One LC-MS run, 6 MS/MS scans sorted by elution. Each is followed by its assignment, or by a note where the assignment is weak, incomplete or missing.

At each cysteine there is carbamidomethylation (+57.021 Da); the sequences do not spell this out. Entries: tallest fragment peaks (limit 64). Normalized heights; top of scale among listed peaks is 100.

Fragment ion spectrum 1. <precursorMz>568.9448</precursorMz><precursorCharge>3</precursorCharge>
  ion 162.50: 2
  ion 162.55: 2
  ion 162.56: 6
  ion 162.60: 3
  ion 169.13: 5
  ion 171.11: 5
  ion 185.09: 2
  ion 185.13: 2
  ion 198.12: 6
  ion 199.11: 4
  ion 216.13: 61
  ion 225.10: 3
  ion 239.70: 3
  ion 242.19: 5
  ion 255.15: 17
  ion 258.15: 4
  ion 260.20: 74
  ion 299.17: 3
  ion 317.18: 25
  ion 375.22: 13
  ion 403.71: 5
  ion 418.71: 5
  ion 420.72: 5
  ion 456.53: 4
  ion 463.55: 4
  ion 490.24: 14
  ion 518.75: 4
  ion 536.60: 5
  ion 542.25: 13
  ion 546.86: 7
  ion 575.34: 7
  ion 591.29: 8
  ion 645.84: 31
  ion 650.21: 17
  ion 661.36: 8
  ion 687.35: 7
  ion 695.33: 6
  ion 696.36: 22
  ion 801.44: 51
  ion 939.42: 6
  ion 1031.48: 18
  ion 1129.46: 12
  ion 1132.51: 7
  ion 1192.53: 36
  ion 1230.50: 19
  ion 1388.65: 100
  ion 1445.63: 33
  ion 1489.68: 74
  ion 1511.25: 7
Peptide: SKTPVSHS(+79.97)PETVDIK - 80%; else SKTPVS(+79.97)HSPETVDIK - 20%
Same sequence; the site is what is uncertain.
Measured neutral mass: 1703.813 Da
Assignments for the leading candidate:
b2-H2O	198.12
b2-NH3	199.11
b2	216.13
int SH	225.10
y2-H2O	242.19
y2	260.20
b3-H2O	299.17
b3	317.18
y3	375.22
b8-H3PO4^2	403.71
y12^3	463.55
int PETVD	542.25
y5	575.34
y12-H3PO4^2	645.84
y13-H3PO4^2	696.36
y7	801.44
y10	1192.53
y12	1388.65
b13	1445.63
y13	1489.68

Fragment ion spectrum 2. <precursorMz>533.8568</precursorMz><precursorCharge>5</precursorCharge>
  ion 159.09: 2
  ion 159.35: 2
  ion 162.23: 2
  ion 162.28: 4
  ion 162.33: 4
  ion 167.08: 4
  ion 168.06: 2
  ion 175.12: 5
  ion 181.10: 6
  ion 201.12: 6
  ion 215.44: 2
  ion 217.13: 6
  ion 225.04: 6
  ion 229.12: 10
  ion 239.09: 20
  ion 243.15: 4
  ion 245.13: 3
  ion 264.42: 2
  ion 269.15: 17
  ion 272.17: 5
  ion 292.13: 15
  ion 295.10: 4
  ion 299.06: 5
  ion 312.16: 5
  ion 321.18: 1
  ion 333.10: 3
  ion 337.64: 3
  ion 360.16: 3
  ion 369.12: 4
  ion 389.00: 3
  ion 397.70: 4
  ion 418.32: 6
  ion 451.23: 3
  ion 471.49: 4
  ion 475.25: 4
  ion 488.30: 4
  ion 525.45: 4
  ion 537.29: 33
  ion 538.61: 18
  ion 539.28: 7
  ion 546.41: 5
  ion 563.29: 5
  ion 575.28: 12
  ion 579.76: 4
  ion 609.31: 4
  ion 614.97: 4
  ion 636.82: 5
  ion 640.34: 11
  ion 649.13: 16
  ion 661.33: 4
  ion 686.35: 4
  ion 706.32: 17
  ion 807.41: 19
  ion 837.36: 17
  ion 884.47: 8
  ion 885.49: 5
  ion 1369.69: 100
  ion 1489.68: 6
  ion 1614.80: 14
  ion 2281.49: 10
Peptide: YQLPS(+79.97)PGSAAPFPHNHPLHPGAHR - 60%; else YQLPSPGS(+79.97)AAPFPHNHPLHPGAHR - 30%
Same sequence; the site is what is uncertain.
Measured neutral mass: 2664.248 Da
Assignments for the leading candidate:
y1	175.12
int PF-CO	217.13
int PF	245.13
y5^2	269.15
b2	292.13
y5	537.29
y14^3	538.61
y17^3	614.97
y11^2	636.82
y14^2	807.41
y8	884.47
y12	1369.69

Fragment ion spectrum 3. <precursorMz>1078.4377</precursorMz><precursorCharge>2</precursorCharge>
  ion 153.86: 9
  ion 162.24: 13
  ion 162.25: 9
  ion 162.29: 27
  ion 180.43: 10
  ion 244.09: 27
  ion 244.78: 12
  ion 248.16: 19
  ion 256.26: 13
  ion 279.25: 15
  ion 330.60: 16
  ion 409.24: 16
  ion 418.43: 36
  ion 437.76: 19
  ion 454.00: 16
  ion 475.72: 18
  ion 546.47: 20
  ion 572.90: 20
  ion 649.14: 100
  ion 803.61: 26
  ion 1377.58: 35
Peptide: DQAGDYECGAENDIASPDTK - 60%
Measured neutral mass: 2154.861 Da
Assignments:
b2	244.09
y2	248.16
y13	1377.58

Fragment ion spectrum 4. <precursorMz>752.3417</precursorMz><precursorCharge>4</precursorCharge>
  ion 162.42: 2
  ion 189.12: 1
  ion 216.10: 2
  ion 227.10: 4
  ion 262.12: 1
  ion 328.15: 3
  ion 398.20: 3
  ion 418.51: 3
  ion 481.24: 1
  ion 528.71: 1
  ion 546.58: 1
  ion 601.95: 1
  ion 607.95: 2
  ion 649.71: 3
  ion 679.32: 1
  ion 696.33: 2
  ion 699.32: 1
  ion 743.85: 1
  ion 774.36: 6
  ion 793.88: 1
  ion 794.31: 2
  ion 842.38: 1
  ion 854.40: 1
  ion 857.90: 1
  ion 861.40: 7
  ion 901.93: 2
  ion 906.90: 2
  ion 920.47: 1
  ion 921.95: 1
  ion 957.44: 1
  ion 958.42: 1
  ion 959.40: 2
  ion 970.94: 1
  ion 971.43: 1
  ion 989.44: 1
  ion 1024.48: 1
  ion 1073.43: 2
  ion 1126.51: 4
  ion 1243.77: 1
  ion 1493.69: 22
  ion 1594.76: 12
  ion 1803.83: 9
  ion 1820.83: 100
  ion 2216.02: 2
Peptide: SQS(+79.97)LTNTFNIPETPAAQHQSPSQDEAK - 65%; else SQSLT(+79.97)NTFNIPETPAAQHQSPSQDEAK - 15%; else SQSLTNT(+79.97)FNIPETPAAQHQSPSQDEAK - 5%; else S(+79.97)QSLTNTFNIPETPAAQHQSPSQDEAK - 5%
Same sequence; the site is what is uncertain.
Measured neutral mass: 3005.338 Da
Assignments for the leading candidate:
b2	216.10
int PE	227.10
int FN	262.12
int PET	328.15
b4-H3PO4	398.20
y7	774.36
b7-H2O	794.31
y8	861.40
y17-H2O^2	901.93
b8	959.40
y9-H2O	971.43
y9	989.44
y19^2	1024.48
b9	1073.43
y10	1126.51
y14	1493.69
y15	1594.76
y17-NH3	1803.83
y17	1820.83

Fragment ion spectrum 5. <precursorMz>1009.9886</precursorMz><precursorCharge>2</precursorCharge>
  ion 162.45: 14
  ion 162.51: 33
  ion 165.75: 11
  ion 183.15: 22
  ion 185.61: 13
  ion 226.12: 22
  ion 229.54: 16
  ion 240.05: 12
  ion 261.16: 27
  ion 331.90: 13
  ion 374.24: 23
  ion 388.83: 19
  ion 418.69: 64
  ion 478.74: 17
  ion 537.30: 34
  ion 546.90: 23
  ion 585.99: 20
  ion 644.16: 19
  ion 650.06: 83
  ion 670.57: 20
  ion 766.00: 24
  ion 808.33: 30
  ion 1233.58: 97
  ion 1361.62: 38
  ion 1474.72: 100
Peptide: GTADSILQSDLSMYYLNK - 90%
Elemental formula: C88H139N21O31S; Error: -2.0 ppm; Measured neutral mass: 2017.963 Da
Assignments:
y2	261.16
y3	374.24
y4	537.30
y10	1233.58
y11	1361.62
y12	1474.72

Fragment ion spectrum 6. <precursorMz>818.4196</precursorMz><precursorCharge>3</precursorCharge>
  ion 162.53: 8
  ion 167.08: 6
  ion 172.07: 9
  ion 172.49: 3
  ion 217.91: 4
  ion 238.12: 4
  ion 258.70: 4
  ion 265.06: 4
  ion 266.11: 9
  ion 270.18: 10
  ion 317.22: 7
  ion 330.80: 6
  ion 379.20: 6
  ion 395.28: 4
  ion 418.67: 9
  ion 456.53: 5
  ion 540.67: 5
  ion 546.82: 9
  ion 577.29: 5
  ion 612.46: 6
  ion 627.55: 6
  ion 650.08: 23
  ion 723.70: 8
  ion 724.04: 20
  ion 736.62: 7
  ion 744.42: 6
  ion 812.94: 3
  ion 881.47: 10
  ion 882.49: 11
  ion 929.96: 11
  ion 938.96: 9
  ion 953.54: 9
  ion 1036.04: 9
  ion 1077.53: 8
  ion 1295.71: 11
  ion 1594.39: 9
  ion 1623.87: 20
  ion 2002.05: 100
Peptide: GNLPS(+79.97)PALEAQTTVIHNVVDGIK - 90%
Elemental formula: C104H174N29O37P; Error: +0.3 ppm; Measured neutral mass: 2452.237 Da
Assignments:
b2	172.07
y3	317.22
y20^3	723.70
y20^3 13C	724.04
y7	744.42
y8	881.47
y12	1295.71
y15	1623.87

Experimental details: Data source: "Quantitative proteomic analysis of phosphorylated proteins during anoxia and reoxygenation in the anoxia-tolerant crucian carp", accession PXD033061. Taxonomy: Carassius carassius. Recorded for this sample: material: brain; extract: phosphopeptides (TiO2 enrichment). The peptides come from proteins digested with trypsin. Acquisition was done on Q Exactive.